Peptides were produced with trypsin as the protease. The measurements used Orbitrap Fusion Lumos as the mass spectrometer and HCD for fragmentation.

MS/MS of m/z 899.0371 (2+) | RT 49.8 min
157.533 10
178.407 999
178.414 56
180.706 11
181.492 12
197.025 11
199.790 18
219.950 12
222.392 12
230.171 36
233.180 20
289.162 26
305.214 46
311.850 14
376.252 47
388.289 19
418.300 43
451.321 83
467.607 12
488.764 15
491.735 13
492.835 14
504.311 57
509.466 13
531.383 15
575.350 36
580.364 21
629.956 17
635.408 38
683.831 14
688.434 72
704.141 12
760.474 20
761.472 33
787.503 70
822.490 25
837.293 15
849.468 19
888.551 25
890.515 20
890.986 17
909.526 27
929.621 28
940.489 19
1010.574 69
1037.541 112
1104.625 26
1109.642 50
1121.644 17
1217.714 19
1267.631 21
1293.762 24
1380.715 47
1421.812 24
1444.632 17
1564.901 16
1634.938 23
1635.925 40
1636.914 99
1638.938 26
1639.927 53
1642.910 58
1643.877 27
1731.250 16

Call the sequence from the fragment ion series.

Precursor record: m/z 899.0371 | charge 2+ | neutral mass 1796.060 Da.

y series read C-terminus first; origin at water plus a proton (19.018):
y1 451.321: +432.303 = K(+304.21)
y2 580.364: +129.043 = E
y4 822.490: +242.126 = a gap that could be E + L/I
y5 909.526: +87.036 = S
y6 1010.574: +101.048 = T
y7 1109.642: +99.068 = V
y9 1293.762: +184.120 = a gap that could be A + L/I
y10 1421.812: +128.050 = Q
The last y ion falls 375.25 short of MH+, which corresponds to A with the terminal +304.21

b ions read from the N-terminal end; the starting point is a proton (1.007):
b1 376.252: +375.245 = A with the terminal +304.21
b2 504.311: +128.059 = Q
b3 575.350: +71.039 = A
b4 688.434: +113.084 = L/I
b5 787.503: +99.069 = V
b6 888.551: +101.048 = T
b8 1104.625: +216.074 = a gap that could be D + T, or E + S
b9 1217.714: +113.089 = L/I
From the end of the b ladder to the whole peptide (MH+, less water): 561.34 = a gap that could be E + K(+304.21)

Across the two ladders, b 1104.625 to the complement of y 822.490: 129.04 = E

The match is [TMTpro]-AQALVTSELEK[TMTpro] (calculated mass 1796.054 Da). Telling L from I takes more than these masses.

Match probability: 0.99
Assigned peaks:
451.321: y1
580.364: y2
822.490: y4
909.526: y5
1010.574: y6
1109.642: y7
1293.762: y9
1421.812: y10
376.252: b1
504.311: b2
575.350: b3
688.434: b4
787.503: b5
888.551: b6
1104.625: b8
1217.714: b9
305.214: tag ion